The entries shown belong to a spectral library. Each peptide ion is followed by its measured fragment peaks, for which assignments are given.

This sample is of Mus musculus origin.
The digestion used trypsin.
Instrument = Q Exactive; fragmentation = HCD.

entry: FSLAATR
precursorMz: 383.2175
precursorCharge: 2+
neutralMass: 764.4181
mz: [56.050, 60.045, 69.045, 70.065, 72.081, 74.060, 84.045, 84.081, 86.097, 92.169, 99.056, 101.071, 102.055, 104.053, 110.072, 112.087, 116.071, 117.066, 120.081, 129.066, 129.102, 130.087, 136.076, 145.061, 147.113, 155.118, 157.134, 158.092, 159.092, 162.091, 169.133, 173.092, 173.128, 175.119, 183.149, 185.129, 185.165, 189.102, 201.124, 207.113, 212.140, 213.087, 217.098, 219.116, 233.165, 235.107, 240.134, 255.145, 259.139, 266.166, 272.172, 276.167, 310.177, 330.180, 347.204, 359.204, 373.205, 391.233, 418.241, 506.272, 531.326, 600.349, 618.358, 628.342]
height: [16, 38, 15, 200, 181, 31, 26, 73, 1000, 13, 21, 25, 38, 14, 73, 24, 14, 37, 997, 32, 52, 39, 43, 34, 50, 14, 29, 33, 16, 68, 14, 14, 83, 133, 26, 22, 29, 18, 40, 234, 18, 14, 35, 17, 31, 113, 52, 28, 30, 13, 28, 17, 17, 54, 99, 102, 16, 19, 246, 186, 260, 19, 186, 23]
assignment: [null, "Imm-S", null, null, null, "Imm-T", null, null, "Imm-L/I", null, null, null, null, null, null, "Imm-R-NH3", null, null, "Imm-F", null, null, null, null, null, null, null, "int. LA-CO", "y1-NH3", null, null, null, "int. AT", "int. SL-CO", "y1", null, "int. LA", null, null, "int. SL", "a2", null, null, "b2-H2O", null, null, "b2", null, null, "y2-NH3", "y5 2+", null, "y2", null, "b3-H2O", "y3", null, null, null, "y4", null, "y5", "y6-H2O", "y6", null]
Chance of being right: 0.99

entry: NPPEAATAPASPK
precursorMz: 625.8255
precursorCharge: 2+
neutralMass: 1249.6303
mz: [92.164, 101.071, 102.055, 105.066, 110.071, 120.081, 125.071, 129.066, 129.102, 130.087, 131.081, 133.043, 136.076, 147.113, 157.061, 166.086, 175.119, 184.108, 185.092, 199.072, 199.108, 207.113, 212.103, 213.033, 216.098, 220.076, 227.103, 235.120, 244.093, 244.166, 248.070, 263.139, 286.104, 290.081, 298.140, 331.199, 346.151, 364.162, 377.113, 379.161, 489.235, 494.262, 499.288, 520.276, 568.802, 570.326, 581.295, 608.284, 608.795, 617.310, 617.799, 659.308, 671.374, 742.410, 801.380, 802.382, 813.447, 815.417, 872.417, 873.414, 942.494, 1001.456, 1002.463, 1039.543]
height: [63, 128, 196, 699, 131, 61, 72, 64, 197, 69, 83, 64, 131, 192, 161, 151, 78, 562, 77, 117, 101, 69, 272, 156, 149, 142, 200, 460, 85, 248, 469, 406, 190, 63, 72, 103, 812, 175, 158, 62, 114, 238, 202, 245, 564, 94, 135, 1000, 174, 150, 95, 105, 132, 134, 190, 192, 194, 104, 204, 239, 90, 210, 249, 541]
assignment: [null, null, "Imm-E", null, null, null, null, null, "y1-H2O", "y1-NH3", null, null, null, "y1", null, null, null, "a2", null, null, null, null, "b2", null, null, null, null, null, null, "y2", null, null, null, null, "int. PEA", "y3", null, null, null, null, null, null, "y5", "y11 2+", "y12 2+", "y6", null, null, null, "parent-NH3 2+", null, null, "y7", "y8", null, null, "y9", null, null, null, "y10", null, null, "y11"]
Chance of being right: 0.99